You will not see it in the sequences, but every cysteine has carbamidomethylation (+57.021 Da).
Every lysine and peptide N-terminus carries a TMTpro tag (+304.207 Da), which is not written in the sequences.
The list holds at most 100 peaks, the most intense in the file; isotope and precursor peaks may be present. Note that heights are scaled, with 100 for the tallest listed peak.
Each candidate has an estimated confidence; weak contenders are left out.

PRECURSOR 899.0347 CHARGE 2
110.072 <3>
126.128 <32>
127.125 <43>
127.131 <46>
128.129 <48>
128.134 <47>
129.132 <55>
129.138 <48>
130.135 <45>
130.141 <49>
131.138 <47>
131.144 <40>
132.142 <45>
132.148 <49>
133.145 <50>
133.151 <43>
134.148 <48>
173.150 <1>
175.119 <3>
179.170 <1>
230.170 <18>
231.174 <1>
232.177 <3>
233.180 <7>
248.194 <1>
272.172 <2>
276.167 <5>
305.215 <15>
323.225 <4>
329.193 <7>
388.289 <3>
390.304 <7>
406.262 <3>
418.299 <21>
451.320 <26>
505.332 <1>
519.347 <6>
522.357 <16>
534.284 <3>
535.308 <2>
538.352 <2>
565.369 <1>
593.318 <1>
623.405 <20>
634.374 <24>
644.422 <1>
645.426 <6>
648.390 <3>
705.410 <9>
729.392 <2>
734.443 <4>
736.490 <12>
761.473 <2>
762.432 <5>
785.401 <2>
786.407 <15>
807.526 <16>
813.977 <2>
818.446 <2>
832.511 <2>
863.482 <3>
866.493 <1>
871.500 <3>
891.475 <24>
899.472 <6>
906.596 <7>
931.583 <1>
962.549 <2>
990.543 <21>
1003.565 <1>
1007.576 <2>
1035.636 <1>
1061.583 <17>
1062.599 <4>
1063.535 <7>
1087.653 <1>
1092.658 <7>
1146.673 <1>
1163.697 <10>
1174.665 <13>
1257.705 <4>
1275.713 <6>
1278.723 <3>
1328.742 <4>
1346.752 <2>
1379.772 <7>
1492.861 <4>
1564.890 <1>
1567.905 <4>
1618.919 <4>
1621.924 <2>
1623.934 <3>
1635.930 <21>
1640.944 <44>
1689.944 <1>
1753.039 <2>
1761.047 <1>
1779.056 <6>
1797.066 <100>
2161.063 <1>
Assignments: 451.320: y1 +K; 522.357: y2 +A; 623.405: y3 +T; 736.490: y4 +L; 807.526: y5 +A; 906.596: y6 +V; 1035.636: y7 +E; 1092.658: y8 +G; 1163.697: y9 +A; 1278.723: y10 +D; 1379.772: y11 +T; 418.299: b1 +L; 519.347: b2 +T; 634.374: b3 +D; 705.410: b4 +A; 762.432: b5 +G; 891.475: b6 +E; 990.543: b7 +V; 1061.583: b8 +A; 1174.665: b9 +L; 1275.713: b10 +T; 1346.752: b11 +A; 505.332: y2-NH3; 1146.673: y9-NH3; 1257.705: b10-H2O; 1328.742: b11-H2O; 390.304: a1; 734.443: a5; 863.482: a6; 962.549: a7; 1797.066: precursor; 305.215: intact tag; 126.128: reporter; 127.125: reporter; 127.131: reporter; 128.129: reporter; 128.134: reporter; 129.132: reporter; 129.138: reporter; 130.135: reporter; 130.141: reporter; 131.138: reporter; 131.144: reporter; 132.142: reporter; 132.148: reporter; 133.145: reporter; 133.151: reporter; 134.148: reporter
Leading candidate: LTDAGEVALTAK
Posterior probability: 0.99
Other possibilities: none found
Mods: only the fixed ones; Elemental formula: C67[13C]14H139N15[15N]4O25; Precursor mass error: +0.4 ppm; Explained intensity: 83%; Cleavages seen: 11 of 11; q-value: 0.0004; Protein: Titin (TTN, A0A9F5I8Y1); Measured neutral mass: 1796.055 Da; Order not shown by the fragments: none

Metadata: Sampled organism(s): Python bivittatus. Sample conditions: material: heart ventricle tissue; mixed: pooled feeding timepoints (TMT multiplex). The proteins had been digested by trypsin. Instrument: Q Exactive HF-X. Processing: isotope clusters collapsed and converted to charge 1; other peaks left as measured.